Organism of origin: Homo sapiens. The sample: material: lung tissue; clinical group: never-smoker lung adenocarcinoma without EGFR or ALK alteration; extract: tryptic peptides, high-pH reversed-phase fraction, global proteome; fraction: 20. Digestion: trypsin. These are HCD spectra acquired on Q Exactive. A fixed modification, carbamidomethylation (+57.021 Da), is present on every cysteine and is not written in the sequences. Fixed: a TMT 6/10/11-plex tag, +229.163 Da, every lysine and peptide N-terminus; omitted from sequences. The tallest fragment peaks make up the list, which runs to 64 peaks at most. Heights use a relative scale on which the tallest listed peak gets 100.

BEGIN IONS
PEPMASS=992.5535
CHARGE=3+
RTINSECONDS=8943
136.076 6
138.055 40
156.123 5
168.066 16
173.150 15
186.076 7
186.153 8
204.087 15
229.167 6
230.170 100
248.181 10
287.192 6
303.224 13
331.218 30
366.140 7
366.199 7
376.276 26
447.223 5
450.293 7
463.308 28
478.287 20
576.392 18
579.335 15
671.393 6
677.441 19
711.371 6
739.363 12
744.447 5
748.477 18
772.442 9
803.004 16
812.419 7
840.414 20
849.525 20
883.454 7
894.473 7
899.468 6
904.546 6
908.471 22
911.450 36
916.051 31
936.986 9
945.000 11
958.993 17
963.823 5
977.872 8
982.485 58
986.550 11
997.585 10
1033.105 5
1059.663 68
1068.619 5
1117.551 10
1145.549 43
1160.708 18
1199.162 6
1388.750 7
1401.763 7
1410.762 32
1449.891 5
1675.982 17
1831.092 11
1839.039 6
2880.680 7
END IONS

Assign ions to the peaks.
230.17 (intact tag); 1059.66 (y8); 982.49 (b7); 1145.55 (b8); 911.45 (b6); 916.05 (y13^2+); 331.22 (b1); 463.31 (y2); 376.28 (y1); 908.47 (b12^2+); 849.53 (y6); 478.29 (b2); 840.41 (b5); 677.44 (y4); 1160.71 (y9); 576.39 (y3); 748.48 (y5); 958.99 (b13^2+); 803.00 (y11^2+); 579.34 (b3); 303.22 (a1); 739.36 (b4); 1831.09 (y13); 986.55 (prec-H2O^3+); 997.59 (y14^2+); 1117.55 (a8); 772.44 (int. PESKT); 883.45 (a6); 812.42 (a5); 450.29 (a2); 711.37 (a4); 671.39 (int. PESK); 899.47 (b12-H2O^2+); 136.08 (imm Y); 1199.16 (y18^2+); 1068.62 (y16^2+); 1033.11 (y15^2+)

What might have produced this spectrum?
TFTCTAAYPESKTPLTATLSK
Probability correct: 99%

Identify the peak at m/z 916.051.
The ion y13^2+ accounts for m/z 916.051: the last 13 residues (PESKTPLTATLSK), charge 2+.

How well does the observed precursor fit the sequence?
+3.1 ppm, based on a calculated m/z of 992.5504.

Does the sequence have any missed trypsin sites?
The sequence shows 1: after K12.